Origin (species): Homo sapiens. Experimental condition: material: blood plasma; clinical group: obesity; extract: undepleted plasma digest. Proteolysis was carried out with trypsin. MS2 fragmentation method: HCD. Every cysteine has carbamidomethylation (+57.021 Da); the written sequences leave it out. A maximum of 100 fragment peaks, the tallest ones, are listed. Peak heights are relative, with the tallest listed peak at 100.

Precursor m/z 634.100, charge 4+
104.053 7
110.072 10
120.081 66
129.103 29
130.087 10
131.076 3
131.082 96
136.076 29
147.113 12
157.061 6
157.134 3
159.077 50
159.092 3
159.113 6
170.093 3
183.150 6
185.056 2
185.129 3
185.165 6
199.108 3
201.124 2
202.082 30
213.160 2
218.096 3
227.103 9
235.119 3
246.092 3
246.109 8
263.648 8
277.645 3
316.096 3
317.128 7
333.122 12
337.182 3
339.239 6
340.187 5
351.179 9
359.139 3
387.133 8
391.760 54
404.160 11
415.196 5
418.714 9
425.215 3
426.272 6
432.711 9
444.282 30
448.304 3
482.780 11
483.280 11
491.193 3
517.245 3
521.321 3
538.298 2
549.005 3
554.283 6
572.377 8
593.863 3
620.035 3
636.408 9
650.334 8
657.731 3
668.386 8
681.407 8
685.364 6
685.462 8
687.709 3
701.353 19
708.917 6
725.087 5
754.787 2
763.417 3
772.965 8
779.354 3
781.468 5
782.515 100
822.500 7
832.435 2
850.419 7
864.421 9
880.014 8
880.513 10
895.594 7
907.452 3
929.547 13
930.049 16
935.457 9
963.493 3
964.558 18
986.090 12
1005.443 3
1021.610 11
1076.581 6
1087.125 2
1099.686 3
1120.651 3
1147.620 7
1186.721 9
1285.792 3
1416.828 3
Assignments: 782.515 (y7); 131.082 (a2); 120.081 (Imm-F); 391.760 (y7 2+); 159.077 (b2); 444.282 (y4); 129.103 (y1-H2O); 930.049 (y17 2+ iso1); 929.547 (y17 2+); 986.090 (y18 2+); 147.113 (y1); 1021.610 (y19 2+); 130.087 (y1-NH3); 880.513 (y16 2+ iso1); 1186.721 (y11); 636.408 (internal PLKPTV); 685.462 (y6); 246.109 (b3); 681.407 (y19 3+); 772.965 (y14 2+); 880.014 (y16 2+); 572.377 (y5); 895.594 (y8); 822.500 (y15 2+); 104.053 (Imm-M); 339.239 (internal PLK); 426.272 (y4-H2O); 708.917 (y13 2+); 185.165 (internal IV-CO); 725.087 (y20 3+); 157.134 (internal AI-CO); 185.129 (internal AI); 657.731 (y18 3+); 1285.792 (y12); 593.863 (y11 2+); 199.108 (internal PT); 448.304 (y8 2+); 620.035 (y17 3+); 1099.686 (y10); 1416.828 (y13); 201.124 (internal TV); 213.160 (internal IV); 1087.125 (y20 2+)
Possible identities:
  SASN[Deamidated]MAIVDVKMVSGFIPLKPTVK, 0.75
  SASNMAIVDVKMVSGFIPLKPTVK via the M+1 peak, 0.20
The extra dalton could be deamidation or an isotope peak.
Protein: Alpha-2-macroglobulin (A2M, P01023); Species: Homo sapiens; Measured neutral mass: 2532.371 Da